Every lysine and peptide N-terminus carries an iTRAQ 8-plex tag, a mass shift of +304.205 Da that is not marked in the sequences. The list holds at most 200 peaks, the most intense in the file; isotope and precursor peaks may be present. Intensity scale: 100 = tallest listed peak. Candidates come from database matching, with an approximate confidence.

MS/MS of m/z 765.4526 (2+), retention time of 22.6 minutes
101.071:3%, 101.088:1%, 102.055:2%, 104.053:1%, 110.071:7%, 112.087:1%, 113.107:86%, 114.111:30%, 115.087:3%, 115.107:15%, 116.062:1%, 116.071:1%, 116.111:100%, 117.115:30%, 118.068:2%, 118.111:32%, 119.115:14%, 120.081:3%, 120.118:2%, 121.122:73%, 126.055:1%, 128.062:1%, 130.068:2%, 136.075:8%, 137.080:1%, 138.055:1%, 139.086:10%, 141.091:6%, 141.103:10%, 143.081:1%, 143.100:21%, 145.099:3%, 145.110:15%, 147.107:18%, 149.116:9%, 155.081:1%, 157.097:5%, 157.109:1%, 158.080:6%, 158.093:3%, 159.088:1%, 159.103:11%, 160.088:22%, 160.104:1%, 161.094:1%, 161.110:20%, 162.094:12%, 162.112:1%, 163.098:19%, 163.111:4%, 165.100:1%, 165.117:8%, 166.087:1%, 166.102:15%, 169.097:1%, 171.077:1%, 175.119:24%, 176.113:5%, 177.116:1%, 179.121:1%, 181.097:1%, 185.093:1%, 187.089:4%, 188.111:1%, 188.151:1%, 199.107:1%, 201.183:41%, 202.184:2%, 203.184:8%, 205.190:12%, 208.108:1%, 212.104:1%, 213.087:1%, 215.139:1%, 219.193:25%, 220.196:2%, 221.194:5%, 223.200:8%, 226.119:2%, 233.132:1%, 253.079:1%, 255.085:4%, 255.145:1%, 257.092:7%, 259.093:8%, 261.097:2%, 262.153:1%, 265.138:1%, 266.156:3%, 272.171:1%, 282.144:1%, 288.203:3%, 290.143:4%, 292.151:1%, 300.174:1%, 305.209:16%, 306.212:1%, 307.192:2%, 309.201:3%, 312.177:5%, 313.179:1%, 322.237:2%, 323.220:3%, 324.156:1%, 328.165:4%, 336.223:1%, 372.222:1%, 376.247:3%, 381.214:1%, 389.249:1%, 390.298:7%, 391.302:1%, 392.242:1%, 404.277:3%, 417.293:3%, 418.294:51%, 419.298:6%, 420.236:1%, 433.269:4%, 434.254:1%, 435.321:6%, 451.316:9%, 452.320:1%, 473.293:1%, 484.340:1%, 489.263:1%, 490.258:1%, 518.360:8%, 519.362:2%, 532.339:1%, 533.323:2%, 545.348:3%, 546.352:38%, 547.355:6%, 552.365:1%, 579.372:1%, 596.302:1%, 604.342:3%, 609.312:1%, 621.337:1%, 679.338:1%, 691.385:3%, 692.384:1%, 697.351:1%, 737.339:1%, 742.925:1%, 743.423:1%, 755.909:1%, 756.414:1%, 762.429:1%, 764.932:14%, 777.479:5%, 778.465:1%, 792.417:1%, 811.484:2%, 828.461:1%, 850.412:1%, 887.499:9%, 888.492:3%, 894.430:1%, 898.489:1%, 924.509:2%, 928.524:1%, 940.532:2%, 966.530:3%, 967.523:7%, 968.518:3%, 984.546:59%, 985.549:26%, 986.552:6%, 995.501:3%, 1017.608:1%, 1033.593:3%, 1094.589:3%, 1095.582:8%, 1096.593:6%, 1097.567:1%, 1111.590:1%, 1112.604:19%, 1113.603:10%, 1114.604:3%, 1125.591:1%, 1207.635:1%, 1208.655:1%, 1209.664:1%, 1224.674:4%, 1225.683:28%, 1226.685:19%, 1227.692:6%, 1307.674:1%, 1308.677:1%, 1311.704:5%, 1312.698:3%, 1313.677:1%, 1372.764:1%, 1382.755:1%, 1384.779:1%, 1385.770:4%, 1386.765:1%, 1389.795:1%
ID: LQPPSVSQTLR, probability 0.99
Mods: only the fixed ones
Theoretical neutral mass: 1528.8880 Da
Precursor mass error: +1.7 ppm
Backbone bonds with an ion: 7 of 10
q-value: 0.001
Protein match: 1-phosphatidylinositol 4,5-bisphosphate phosphodiesterase (A0A3Q1G8B1)
Location: 13-23
Measured neutral mass: 1528.891 Da
Residues whose order the peaks leave open: P4-V6, S7-Q8
Peaks accounted for: 116.111 tag reporter | 113.107 tag reporter | 121.122 tag reporter | 984.546 y9 | 418.294 b1 | 546.352 b2 | 118.111 tag reporter | 117.115 tag reporter | 114.111 tag reporter | 985.549 y9 isotope | 175.119 y1 | 1112.604 y10 | 115.107 tag reporter | 119.115 tag reporter | 1113.603 y10 isotope | 887.499 y8 | 518.360 a2 | 1095.582 y10-NH3 | 390.298 a1 | 967.523 y9-NH3 | 547.355 b2 isotope | 986.552 y9 2nd isotope | 419.298 b1 isotope | 1096.593 y10-NH3 isotope | 604.342 y5 | 1094.589 y10-H2O | 158.093 y1-NH3 | 101.071 Imm-Q | 1114.604 y10 2nd isotope | 966.530 y9-H2O | 288.203 y2 | 120.118 tag reporter | 519.362 a2 isotope | 112.087 Imm-R-NH3 | 282.144 int. PPS | 372.222 y3-NH3 | 157.109 y1-H2O | 391.302 a1 isotope | 389.249 y3 | 596.302 int. PPSVSQ | 381.214 int. PPSV

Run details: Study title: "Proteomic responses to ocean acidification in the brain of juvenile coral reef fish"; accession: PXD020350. The sample was obtained from Acanthochromis polyacanthus. Conditions of this sample: material: whole brain; time: juvenile, 5 weeks old; extract: protein, tryptic peptides, SCX fractionated; mixed channels: control and elevated CO2 (short-term, long-term, inter-generational) for sensitive and tolerant parental phenotypes. Digestion protease: trypsin. For these measurements the instrument was Q Exactive HF.